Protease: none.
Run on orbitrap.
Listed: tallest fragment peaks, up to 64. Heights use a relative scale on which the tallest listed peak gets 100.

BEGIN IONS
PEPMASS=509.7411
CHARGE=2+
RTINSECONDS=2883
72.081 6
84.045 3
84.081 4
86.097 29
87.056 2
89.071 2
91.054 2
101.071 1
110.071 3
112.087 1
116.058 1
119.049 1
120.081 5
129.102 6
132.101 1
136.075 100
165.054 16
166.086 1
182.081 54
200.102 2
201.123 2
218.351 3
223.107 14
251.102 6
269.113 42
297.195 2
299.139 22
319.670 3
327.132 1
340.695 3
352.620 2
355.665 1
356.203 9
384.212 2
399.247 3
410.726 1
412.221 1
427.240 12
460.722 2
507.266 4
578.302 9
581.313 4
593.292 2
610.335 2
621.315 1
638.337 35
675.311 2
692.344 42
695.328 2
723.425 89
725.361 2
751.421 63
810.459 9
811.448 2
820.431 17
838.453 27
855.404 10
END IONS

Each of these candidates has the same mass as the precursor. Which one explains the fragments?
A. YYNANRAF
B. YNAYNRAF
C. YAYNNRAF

A, peptide YYNANRAF. The matched b and y ions number 6 for A, 3 for B and 4 for C.

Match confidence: high, 99%
Annotated peaks: 87.056 [N immonium], 112.087 [R-NH3 immonium], 120.081 [F immonium], 136.075 [Y immonium], 166.086 [y1], 299.139 [a2], 327.132 [b2], 507.266 [y4], 578.302 [y5], 675.311 [y6-NH3], 692.344 [y6], 855.404 [y7]